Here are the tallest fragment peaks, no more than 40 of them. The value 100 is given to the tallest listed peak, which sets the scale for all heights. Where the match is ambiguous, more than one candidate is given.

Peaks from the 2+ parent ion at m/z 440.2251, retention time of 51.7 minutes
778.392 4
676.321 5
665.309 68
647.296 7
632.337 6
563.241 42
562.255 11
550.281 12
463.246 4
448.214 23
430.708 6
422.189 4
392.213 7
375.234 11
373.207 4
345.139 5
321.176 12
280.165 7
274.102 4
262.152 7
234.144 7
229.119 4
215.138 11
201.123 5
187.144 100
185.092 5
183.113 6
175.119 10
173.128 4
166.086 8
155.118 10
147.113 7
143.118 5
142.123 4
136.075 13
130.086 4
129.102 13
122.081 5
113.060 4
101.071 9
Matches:
  TIDSAASSK (0.99)
Modifications: none
Chemical formula: C35H62N10O16
Error: +1.3 ppm
Intensity explained: 56%
Bond coverage: 8 of 8
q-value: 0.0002
Protein: Regulatory protein LuxO (luxO, Q9KT84)
Residues: 145-153
Species: Vibrio cholerae
Measured neutral mass: 878.436 Da
Residues the ladder does not order: none
Peaks accounted for:
778.392 4 [y8+]
676.321 5 [?]
665.309 68 [y7+]
647.296 7 [y7-H2O+]
632.337 6 [?]
563.241 42 [?]
562.255 11 [?]
550.281 12 [y6+]
463.246 4 [y5+]
448.214 23 [?]
430.708 6 [?]
422.189 4 [?]
392.213 7 [y4+]
375.234 11 [?]
373.207 4 [?]
345.139 5 [int. DSAA]
321.176 12 [y3+]
280.165 7 [?]
274.102 4 [int. DSA]
262.152 7 [?]
234.144 7 [y2+]
229.119 4 [int. ID]
215.138 11 [b2+]
201.123 5 [int. ID-CO]
187.144 100 [a2+]
185.092 5 [?]
183.113 6 [?]
175.119 10 [?]
173.128 4 [?]
166.086 8 [?]
155.118 10 [?]
147.113 7 [y1+]
143.118 5 [?]
142.123 4 [?]
136.075 13 [?]
130.086 4 [y1-NH3+]
129.102 13 [y1-H2O+]
122.081 5 [?]
113.060 4 [?]
101.071 9 [?]

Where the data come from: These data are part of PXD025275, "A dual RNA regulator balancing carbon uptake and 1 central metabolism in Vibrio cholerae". Sample organism: Vibrio cholerae O1 biovar El Tor str. N16961. The sample: material: cell lysate immunoprecipitate; genotype: wild type with SPA-tagged vcdP over-expression plasmid; treatment: anti-FLAG pull-down; medium: LB; time: mid-log phase. Digestion of the proteins employed trypsin. MS/MS on Q Exactive Plus, fragmentation by HCD.